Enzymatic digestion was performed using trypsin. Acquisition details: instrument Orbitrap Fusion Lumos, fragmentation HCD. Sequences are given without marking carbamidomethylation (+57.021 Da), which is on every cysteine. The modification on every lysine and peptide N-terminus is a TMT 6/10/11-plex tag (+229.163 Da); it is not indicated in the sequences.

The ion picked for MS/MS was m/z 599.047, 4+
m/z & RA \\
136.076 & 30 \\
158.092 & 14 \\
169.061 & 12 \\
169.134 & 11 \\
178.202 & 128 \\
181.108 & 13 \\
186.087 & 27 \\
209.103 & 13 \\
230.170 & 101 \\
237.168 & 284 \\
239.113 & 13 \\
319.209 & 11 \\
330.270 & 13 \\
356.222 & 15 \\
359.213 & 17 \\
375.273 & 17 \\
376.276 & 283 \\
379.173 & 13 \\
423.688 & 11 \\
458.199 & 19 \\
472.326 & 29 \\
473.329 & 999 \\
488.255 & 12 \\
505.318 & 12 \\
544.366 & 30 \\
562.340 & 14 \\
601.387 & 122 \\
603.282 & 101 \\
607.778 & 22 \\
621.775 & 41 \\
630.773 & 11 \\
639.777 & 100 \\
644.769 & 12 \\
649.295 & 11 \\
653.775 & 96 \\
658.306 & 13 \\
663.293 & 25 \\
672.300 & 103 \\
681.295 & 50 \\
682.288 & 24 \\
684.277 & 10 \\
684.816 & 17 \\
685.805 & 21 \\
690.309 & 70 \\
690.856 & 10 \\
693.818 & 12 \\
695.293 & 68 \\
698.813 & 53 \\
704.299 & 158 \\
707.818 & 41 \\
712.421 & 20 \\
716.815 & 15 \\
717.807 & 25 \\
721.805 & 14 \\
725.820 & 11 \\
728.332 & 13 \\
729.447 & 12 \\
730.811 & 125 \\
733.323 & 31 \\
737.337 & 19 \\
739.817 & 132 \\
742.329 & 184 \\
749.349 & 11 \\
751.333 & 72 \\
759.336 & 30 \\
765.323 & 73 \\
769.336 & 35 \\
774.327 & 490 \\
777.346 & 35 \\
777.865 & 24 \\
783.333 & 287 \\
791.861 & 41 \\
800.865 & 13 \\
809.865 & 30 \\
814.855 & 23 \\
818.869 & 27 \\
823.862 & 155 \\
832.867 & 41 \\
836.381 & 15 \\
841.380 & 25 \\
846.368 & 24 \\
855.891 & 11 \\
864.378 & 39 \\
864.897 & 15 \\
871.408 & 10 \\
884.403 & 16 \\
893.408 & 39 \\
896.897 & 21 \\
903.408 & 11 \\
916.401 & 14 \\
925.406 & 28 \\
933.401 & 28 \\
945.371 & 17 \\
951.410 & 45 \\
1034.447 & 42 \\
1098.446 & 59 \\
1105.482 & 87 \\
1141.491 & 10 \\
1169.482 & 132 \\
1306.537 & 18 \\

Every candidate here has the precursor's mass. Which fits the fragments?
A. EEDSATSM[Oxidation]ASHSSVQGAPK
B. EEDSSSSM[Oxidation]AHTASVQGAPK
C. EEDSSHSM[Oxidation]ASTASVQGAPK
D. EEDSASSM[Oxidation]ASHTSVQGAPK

Answer: B (EEDSSSSM[Oxidation]AHTASVQGAPK).

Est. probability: 0.99
Fragment matches:
mz,ion
473.329,y2
774.327,b13-H2O++
783.333,b13++
237.168,y2++
376.276,y1
704.299,b11++
823.862,b14-H2O++
739.817,b12++
1169.482,b9
730.811,b12-H2O++
601.387,y4
672.300,b4-H2O
603.282,b3
230.170,whole tag
653.775,b10++
1105.482,b9-CH4SO
690.309,b4
695.293,b11-H2O++
1098.446,b8
951.410,b7
1034.447,b8-CH4SO
832.867,b14++
864.378,b6
777.346,b5
759.336,b5-H2O
544.366,y3
933.401,b7-H2O
925.406,b16++
186.087,int(QG)
846.368,b6-H2O
896.897,b15++
712.421,y5-NH3
1306.537,b10
359.213,b1
836.381,a6
158.092,int(QG-CO)
916.401,b16-H2O++
181.108,int(AH-CO)
209.103,int(AH)
239.113,int(HT)
488.255,b2
729.447,y5
644.769,b10-H2O++
749.349,a5
1141.491,a9